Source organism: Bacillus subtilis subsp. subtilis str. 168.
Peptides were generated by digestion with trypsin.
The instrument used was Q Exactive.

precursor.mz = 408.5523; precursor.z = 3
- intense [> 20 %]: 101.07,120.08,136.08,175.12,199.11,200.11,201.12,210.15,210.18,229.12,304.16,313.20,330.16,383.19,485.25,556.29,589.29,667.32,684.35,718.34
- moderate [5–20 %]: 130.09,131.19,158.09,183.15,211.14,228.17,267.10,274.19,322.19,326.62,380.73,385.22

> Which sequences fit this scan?
1. VETPLQAYFR (confidence 0.99)

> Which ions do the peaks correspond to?
101.07,imm. Q
120.08,imm. F
136.08,imm. Y
158.09,y1-NH3
175.12,y1
199.11,TP internal
201.12,a2
229.12,b2
322.19,y2
330.16,b3
485.25,y3
556.29,y4
667.32,y5-NH3
684.35,y5

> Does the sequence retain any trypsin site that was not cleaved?
The peptide contains none.

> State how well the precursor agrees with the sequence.
+0.4 ppm, based on a calculated m/z of 408.5522.

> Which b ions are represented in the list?
b2 and b3.

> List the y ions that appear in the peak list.
y1, y2, y3, y4 and y5.